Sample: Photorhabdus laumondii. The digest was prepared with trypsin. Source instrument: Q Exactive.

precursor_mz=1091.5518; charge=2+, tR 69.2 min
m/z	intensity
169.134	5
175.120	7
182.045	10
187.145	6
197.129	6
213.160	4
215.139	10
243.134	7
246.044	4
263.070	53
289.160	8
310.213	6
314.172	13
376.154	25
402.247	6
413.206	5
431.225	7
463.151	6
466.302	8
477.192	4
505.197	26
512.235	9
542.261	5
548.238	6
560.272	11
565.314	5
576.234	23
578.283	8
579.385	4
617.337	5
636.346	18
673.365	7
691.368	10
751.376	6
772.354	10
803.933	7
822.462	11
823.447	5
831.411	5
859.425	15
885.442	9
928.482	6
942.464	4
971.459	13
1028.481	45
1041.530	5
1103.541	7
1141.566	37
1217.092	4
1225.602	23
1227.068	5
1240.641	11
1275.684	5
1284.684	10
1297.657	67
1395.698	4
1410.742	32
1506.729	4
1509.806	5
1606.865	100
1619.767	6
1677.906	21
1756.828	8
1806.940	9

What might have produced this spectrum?
DM[Oxidation]IEAPVIGVIGGYDAYINR (prob. 99%)

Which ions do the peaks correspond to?
int PV-28 169.134; y1 175.120; int PV 197.129; int VI 213.160; int IE-28 215.139; int IE 243.134; b2 263.070; y2 289.160; int PVI 310.213; int IEA 314.172; b3 376.154; y3 402.247; int PVIGV 466.302; b4 505.197; b5-64 512.235; a5 548.238; y4 565.314; b5 576.234; int PVIGVI 579.385; y5 636.346; y6 751.376; b7 772.354; y15^2+ 803.933; b8 885.442; b9 942.464; y8 971.459; y9 1028.481; b10 1041.530; y10 1141.566; y11 1240.641; y12 1297.657; y13 1410.742; y14 1509.806; y15 1606.865; y16 1677.906; y17 1806.940

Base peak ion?
m/z 1606.865 is y15: the last 15 residues (PVIGVIGGYDAYINR), charge 1+.

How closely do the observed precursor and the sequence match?
The theoretical m/z is 1091.5461, which gives an error of +5.2 ppm.

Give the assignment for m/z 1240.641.
The peak at m/z 1240.641 is the ion y11, which here means the last 11 residues (VIGGYDAYINR), charge 1+.

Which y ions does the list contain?
y1, y2, y3, y4, y5, y6, y8, y9, y10, y11, y12, y13, y14, y15, y16 and y17.